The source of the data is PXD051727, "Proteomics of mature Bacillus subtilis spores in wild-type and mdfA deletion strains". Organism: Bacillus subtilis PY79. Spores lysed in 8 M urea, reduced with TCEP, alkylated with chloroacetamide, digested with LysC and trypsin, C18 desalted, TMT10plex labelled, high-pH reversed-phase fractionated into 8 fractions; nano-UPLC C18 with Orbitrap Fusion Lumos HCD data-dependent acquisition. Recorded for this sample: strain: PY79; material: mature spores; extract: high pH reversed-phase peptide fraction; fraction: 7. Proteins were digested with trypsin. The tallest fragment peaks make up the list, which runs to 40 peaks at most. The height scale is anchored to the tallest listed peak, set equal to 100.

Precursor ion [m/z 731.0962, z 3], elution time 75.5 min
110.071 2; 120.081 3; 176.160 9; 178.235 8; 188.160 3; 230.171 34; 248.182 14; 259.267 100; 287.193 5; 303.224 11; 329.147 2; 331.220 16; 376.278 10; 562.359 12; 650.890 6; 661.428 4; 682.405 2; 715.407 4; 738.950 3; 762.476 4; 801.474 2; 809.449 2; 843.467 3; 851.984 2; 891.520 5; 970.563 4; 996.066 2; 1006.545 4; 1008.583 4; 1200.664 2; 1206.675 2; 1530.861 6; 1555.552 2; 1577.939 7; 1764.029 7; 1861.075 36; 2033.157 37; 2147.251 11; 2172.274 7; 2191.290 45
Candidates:
#1 (tmt)-TPWTLK(tmt)DETVWK(tmt) [99%]
Modifications: a TMT 6/10/11-plex tag on the N-terminus, a TMT 6/10/11-plex tag on K6 and a TMT 6/10/11-plex tag on K12
Elemental formula: C95[13C]12H166N19[15N]3O26
Monoisotopic mass: 2190.2657 Da
Precursor mass error: +0.5 ppm
Intensity explained: 50%
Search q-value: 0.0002
Source protein: Immunity protein SdpI (sdpI, O32241)
Location: 138-149
Species: Bacillus subtilis
Interpreted peaks: 376.278: y1; 562.359: y2; 661.428: y3; 762.476: y4; 891.520: y5; 1006.545: y6; 682.405: y7^2; 738.950: y8^2; 1577.939: y9; 1764.029: y10; 1861.075: y11; 331.220: b1; 715.407: b4; 650.890: b7^2; 1530.861: b9; 303.224: a1; 2191.290: p; 970.563: internal-PWTLK(tmt)D; 230.171: tag ion